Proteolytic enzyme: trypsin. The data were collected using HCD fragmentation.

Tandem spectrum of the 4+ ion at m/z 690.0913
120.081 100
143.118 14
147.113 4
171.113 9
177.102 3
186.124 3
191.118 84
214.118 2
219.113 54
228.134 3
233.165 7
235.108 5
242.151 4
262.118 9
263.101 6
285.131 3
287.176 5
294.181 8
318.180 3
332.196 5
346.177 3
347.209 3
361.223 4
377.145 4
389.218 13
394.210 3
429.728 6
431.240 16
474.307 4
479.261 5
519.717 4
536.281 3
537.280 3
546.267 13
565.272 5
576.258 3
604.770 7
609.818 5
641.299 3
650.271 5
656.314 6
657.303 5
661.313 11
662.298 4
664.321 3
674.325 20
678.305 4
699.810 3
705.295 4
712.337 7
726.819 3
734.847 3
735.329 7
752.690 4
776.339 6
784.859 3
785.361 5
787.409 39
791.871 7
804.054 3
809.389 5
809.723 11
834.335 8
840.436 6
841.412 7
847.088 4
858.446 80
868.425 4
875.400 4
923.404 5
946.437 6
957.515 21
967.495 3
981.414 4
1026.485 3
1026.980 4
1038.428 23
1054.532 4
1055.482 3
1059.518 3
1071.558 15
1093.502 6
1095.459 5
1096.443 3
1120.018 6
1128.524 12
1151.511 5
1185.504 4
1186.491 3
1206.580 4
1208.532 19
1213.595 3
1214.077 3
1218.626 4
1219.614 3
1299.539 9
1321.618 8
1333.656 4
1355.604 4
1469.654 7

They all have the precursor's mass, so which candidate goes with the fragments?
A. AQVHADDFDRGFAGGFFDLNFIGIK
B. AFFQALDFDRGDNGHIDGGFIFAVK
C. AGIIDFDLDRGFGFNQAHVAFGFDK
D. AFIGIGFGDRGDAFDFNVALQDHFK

Answer: D
The matched b and y ions number 1 for A, 5 for B, 2 for C and 25 for D.

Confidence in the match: secure
Ion assignments:
- y1, 147.113
- y2, 294.181
- y3, 431.240
- y4, 546.267
- y5, 674.325
- y6, 787.409
- y6++, 394.210
- y7, 858.446
- y7++, 429.728
- y8, 957.515
- y8++, 479.261
- y9, 1071.558
- y9++, 536.281
- y10, 1218.626
- y10++, 609.818
- y11, 1333.656
- y18++, 1026.485
- y20++, 1128.524
- y20+++, 752.690
- y22+++, 809.389
- y23+++, 847.088
- b2, 219.113
- b3, 332.196
- b4, 389.218
- b12, 1206.580
- y5-H2O, 656.314
- y5-NH3, 657.303
- y7-H2O, 840.436
- y7-NH3, 841.412
- y9-NH3, 1054.532
- y20-NH3++, 1120.018
- b11-H2O++, 537.280
- a2, 191.118
- a4, 361.223
- internal IG-CO, 143.118
- internal IG, 171.113
- internal NV-CO, 186.124
- internal NV, 214.118
- internal GIG, 228.134
- internal FD-CO, 235.108
- internal LQ, 242.151
- internal FN, 262.118
- internal FD, 263.101
- internal FIG, 318.180
- internal DFN, 377.145
- imm(F), 120.081
- y22+++ isotope, 809.723
- y18++ isotope, 1026.980